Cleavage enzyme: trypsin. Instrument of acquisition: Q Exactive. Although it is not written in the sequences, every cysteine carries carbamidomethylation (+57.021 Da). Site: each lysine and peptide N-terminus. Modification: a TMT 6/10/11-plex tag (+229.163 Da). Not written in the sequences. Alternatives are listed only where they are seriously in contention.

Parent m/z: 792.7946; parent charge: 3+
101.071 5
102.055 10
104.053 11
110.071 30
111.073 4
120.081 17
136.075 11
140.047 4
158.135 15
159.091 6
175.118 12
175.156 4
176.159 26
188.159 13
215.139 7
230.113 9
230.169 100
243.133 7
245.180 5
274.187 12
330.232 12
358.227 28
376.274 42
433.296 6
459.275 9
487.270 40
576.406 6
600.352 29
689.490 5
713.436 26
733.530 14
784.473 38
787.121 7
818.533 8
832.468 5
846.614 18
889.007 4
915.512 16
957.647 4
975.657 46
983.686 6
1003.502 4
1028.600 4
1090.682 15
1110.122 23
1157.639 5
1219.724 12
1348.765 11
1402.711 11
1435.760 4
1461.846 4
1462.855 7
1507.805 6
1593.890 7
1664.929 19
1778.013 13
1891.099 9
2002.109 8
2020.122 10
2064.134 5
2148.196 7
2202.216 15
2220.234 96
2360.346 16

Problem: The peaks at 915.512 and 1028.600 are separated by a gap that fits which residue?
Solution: The spacing comes out at 113.088. That corresponds to leucine or isoleucine (L/I), residue mass 113.084.

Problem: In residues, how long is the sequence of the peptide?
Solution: The peptide has 14 residues.

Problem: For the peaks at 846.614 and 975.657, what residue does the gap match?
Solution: Between the peaks lies a gap of 129.043, matching glutamate (E), for which the residue mass is 129.043.

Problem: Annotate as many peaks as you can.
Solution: 101.071 is immonium Q, 102.055 is immonium E, 104.053 is immonium M, 215.139 is EL-CO internal, 230.169 is tag ion, 243.133 is EL internal, 330.232 is a1+, 358.227 is b1+, 376.274 is y1+, 459.275 is a2+, 487.270 is b2+, 600.352 is b3+, 713.436 is b4+, 733.530 is y2+, 784.473 is b5+, 787.121 is precursor-NH3+++, 832.468 is y10++, 846.614 is y3+, 889.007 is y11++, 915.512 is b6+, 957.647 is y4-H2O+, 975.657 is y4+, 1028.600 is b7+, 1090.682 is y5+, 1157.639 is b8+, 1219.724 is y6+, 1348.765 is y7+, 1461.846 is y8+, 1462.855 is y8+ M+1, 2002.109 is y13-NH3+

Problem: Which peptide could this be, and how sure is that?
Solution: QELLAMLEEDELKK
Estimated confidence: confident, 99%

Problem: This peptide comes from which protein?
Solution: ADP-ribosylation factor-like protein 1 (NEMVEDRAFT_v1g236810, A7S0H8), residues 105 to 118 (other genes whose proteins hold it: 1).

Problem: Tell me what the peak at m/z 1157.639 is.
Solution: m/z 1157.639 is b8+: the first 8 residues (QELLAMLE), charge 1+.